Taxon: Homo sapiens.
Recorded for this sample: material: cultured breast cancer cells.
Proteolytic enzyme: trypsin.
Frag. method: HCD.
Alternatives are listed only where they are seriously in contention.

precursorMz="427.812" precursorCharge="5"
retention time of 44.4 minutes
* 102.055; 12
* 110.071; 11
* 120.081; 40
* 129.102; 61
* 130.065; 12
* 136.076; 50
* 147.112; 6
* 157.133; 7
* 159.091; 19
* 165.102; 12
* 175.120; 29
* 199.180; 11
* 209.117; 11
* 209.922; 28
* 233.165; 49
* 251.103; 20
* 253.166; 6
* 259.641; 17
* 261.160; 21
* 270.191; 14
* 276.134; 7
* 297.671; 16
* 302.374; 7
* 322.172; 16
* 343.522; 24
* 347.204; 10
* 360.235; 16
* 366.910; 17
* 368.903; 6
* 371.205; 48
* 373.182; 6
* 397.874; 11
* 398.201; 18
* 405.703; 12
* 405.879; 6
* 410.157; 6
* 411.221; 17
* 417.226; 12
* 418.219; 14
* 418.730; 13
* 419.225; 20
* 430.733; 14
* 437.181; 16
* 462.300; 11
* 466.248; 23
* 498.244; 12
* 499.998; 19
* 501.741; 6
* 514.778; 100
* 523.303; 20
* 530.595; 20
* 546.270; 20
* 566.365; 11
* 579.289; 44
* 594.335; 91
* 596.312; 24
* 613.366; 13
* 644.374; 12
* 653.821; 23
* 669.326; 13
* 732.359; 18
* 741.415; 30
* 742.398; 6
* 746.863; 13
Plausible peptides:
1. IRM(ox)EPWDYPAKQEDKGR: 0.99
Mods: oxidation on M3 | Chemical formula: C93H143N27O29S | Theoretical neutral mass: 2134.0266 Da | Cleavages seen: 13 of 16 | Measured neutral mass: 2134.024 Da
Peak assignments:
514.78: y9++
136.08: imm Y
175.12: y1
596.31: y10++
343.52: y9+++
466.25: y8++
653.82: y11++
546.27: b4
530.60: y13+++
159.09: y4+++
732.36: y6
360.24: y3
430.73: y7++
270.19: b2
746.86: y12++
102.06: imm E
498.24: y12+++
417.23: b3
209.12: b3++
397.87: y10+++
253.17: b2-NH3